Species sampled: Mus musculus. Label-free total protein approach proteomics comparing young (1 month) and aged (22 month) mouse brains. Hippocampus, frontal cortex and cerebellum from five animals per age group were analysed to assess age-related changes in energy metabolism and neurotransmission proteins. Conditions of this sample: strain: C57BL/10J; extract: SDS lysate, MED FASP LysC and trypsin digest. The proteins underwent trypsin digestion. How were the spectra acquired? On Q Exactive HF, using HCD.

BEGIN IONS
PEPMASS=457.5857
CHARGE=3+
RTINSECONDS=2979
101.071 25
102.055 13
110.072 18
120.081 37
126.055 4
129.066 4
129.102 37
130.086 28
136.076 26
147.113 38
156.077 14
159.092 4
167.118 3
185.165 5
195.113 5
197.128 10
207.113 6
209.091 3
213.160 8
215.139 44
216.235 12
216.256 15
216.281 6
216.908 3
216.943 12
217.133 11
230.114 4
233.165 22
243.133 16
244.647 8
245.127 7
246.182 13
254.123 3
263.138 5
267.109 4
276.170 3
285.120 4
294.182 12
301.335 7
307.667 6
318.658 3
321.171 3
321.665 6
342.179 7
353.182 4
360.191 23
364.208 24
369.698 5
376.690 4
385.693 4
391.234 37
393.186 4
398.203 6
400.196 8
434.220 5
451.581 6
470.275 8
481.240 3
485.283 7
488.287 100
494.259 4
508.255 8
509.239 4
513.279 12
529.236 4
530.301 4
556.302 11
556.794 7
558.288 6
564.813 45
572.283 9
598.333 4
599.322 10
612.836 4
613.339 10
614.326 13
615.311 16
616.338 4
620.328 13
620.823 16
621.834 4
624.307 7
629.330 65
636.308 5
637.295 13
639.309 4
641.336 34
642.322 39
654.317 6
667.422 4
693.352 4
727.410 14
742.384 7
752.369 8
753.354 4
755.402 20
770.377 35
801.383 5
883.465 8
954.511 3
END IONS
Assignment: LENREIQPPFK, probability 0.99
Molecular formula: C62H99N17O18; Calculated monoisotopic mass: 1369.7354 Da; Error: -0.1 ppm; Backbone bonds with an ion: 9 of 10; Protein: Protein kinase C alpha type (Prkca, P20444); Organism: Mus musculus; Measured neutral mass: 1369.735 Da; Order not fixed by the main ion series: N3-R4
Identified fragments: [(101.071, "imm(Q)"), (102.055, "imm(E)"), (120.081, "imm(F)"), (129.102, "y1-H2O+"), (130.086, "y1-NH3+"), (147.113, "y1+"), (167.118, "PP-CO internal"), (195.113, "PP internal"), (215.139, "a2+"), (217.133, "PF-CO internal"), (243.133, "b2+"), (244.647, "y4++"), (245.127, "PF internal"), (276.170, "y2-H2O+"), (294.182, "y2+"), (321.665, "b5++"), (342.179, "PPF internal"), (369.698, "b6-NH3++"), (391.234, "y3+"), (400.196, "ENR internal"), (451.581, "precursor-H2O+++"), (470.275, "y4-H2O+"), (485.283, "a4+"), (488.287, "y4+"), (513.279, "b4+"), (529.236, "ENRE internal"), (556.302, "y9-NH3++"), (564.813, "y9++"), (599.322, "y5-NH3+"), (614.326, "a5+"), (616.338, "y5+"), (620.328, "y10-H2O++"), (620.823, "y10-NH3++"), (624.307, "b5-H2O+"), (629.330, "y10++"), (642.322, "b5+"), (727.410, "a6+"), (755.402, "b6+"), (883.465, "b7+")]